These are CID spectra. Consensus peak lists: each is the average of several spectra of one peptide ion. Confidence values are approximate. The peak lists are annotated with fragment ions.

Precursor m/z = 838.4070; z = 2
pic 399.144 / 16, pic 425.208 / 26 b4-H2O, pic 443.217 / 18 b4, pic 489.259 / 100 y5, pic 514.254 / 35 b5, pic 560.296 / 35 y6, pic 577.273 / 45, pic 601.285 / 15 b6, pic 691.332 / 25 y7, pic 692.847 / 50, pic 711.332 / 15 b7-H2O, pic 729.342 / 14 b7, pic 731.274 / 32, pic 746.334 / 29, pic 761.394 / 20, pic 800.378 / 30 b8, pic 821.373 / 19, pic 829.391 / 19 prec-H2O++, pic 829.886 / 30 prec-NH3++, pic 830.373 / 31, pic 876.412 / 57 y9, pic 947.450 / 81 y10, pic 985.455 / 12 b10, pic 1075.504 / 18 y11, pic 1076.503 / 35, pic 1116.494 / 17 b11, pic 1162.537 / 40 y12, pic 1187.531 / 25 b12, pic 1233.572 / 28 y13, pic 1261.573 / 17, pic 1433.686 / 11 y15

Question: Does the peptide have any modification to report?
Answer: None.

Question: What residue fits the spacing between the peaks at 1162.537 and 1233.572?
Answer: The match is alanine (A): gap 71.035, residue mass 71.037.

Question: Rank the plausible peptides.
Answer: NQSLASQAGQMAPASSK
P(correct): 0.99

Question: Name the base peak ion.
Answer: m/z 489.259 is labelled y5, which refers to the last 5 residues (PASSK), charge 1+.